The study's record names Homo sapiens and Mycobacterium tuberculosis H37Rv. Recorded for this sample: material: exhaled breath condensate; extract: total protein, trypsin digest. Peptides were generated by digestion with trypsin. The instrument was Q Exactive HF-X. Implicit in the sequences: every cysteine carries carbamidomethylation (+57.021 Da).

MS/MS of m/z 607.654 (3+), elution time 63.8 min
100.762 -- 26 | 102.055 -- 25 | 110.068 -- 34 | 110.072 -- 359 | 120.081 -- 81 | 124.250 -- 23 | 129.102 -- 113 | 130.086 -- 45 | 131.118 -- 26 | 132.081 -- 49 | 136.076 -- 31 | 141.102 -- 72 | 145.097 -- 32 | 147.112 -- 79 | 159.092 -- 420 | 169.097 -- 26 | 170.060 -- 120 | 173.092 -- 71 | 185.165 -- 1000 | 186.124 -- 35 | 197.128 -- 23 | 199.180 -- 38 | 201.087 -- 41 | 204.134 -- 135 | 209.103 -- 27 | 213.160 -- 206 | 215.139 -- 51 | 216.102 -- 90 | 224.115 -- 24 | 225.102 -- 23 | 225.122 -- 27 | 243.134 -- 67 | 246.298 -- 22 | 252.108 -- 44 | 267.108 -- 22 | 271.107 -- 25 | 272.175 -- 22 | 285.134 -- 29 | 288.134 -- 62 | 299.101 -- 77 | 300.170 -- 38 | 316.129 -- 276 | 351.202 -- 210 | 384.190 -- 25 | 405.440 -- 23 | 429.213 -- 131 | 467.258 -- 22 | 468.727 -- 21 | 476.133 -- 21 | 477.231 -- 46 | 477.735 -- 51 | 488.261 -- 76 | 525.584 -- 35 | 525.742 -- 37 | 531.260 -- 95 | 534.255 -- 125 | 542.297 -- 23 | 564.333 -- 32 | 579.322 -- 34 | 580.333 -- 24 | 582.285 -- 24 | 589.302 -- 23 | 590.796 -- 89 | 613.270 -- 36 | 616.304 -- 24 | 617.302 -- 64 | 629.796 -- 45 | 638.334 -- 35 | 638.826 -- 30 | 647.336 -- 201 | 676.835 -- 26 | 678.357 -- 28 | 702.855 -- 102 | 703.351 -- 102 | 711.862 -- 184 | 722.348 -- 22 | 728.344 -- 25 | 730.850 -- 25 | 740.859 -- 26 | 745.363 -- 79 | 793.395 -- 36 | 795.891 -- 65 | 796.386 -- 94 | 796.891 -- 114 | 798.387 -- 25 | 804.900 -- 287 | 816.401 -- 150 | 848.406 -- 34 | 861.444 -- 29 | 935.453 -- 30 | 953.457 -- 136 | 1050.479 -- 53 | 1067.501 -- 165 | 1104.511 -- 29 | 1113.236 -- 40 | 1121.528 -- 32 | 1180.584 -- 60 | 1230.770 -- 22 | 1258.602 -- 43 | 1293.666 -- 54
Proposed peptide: VIWELLNHAQEHFGK - high, 99%
PTMs: none | Chemical formula: C85H125N23O22 | Share of listed intensity explained: 78% | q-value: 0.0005
Annotation:
147.11  y(1)
204.13  y(2)
351.20  y(3)
488.26  y(4)
617.30  y(5)
745.36  y(6)
816.40  y(7)
953.46  y(8)
477.23  y(8)^2
1067.50  y(9)
534.26  y(9)^2
1180.58  y(10)
590.80  y(10)^2
1293.67  y(11)
647.34  y(11)^2
711.86  y(12)^2
804.90  y(13)^2
861.44  y(14)^2
213.16  b(2)
129.10  y(1)-18
130.09  y(1)-17
186.12  y(2)-18
728.34  y(6)-17
798.39  y(7)-18
935.45  y(8)-18
1050.48  y(9)-17
525.74  y(9)-17^2
582.29  y(10)-17^2
638.33  y(11)-18^2
638.83  y(11)-17^2
702.86  y(12)-18^2
703.35  y(12)-17^2
795.89  y(13)-18^2
796.39  y(13)-17^2
185.17  a(2)
209.10  internal HA
215.14  internal EL-28
224.12  internal NH-28
225.12  internal EL-18
243.13  internal EL
252.11  internal NH
267.11  internal EH
272.18  internal IW-28
285.13  internal HF
288.13  internal WE-28
300.17  internal IW
316.13  internal WE
429.21  internal IWE
542.30  internal IWEL
102.06  imm. E
110.07  imm. H
120.08  imm. F
159.09  imm. W
477.74  y(8)^2+i
796.89  y(13)-17^2+i